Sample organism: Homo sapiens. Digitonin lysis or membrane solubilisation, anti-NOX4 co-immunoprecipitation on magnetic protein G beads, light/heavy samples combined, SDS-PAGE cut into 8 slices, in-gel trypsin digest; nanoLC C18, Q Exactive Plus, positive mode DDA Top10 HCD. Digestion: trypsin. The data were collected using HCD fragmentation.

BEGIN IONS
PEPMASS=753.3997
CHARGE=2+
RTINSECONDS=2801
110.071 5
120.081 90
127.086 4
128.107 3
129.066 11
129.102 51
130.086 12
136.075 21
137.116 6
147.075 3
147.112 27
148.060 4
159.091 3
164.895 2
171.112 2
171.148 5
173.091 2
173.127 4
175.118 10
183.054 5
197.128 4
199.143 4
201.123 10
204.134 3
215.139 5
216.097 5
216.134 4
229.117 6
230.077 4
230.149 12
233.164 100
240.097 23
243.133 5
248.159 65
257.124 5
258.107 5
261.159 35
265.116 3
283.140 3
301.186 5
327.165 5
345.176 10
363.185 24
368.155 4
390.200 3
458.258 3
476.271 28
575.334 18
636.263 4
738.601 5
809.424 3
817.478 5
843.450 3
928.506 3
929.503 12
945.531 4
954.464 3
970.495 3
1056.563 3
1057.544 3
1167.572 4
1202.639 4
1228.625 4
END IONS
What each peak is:
- imm F, 120.081
- y1-18, 129.102
- y1-17, 130.086
- y1, 147.112
- internal LD-28, 201.123
- internal LE-28, 215.139
- internal LD, 229.117
- y2-18, 230.149
- internal EQ-18, 240.097
- internal LE, 243.133
- y2, 248.159
- internal QQ, 257.124
- internal EQ, 258.107
- y3-18, 345.176
- y3, 363.185
- y4-18, 458.258
- y4, 476.271
- y5, 575.334
- y7, 817.478
- y8-17, 928.506
- y8, 945.531
- y9-17, 1056.563
- y10, 1202.639
Ranking:
  [Carbamyl]-FLEQQNKVLDTK (prob. 0.99)
Calculated monoisotopic mass: 1504.7886 Da; Bond coverage: 8 of 11; Neutral mass: 1504.785 Da; Order not shown by the fragments: F1-L2, E3-Q4, N6-K7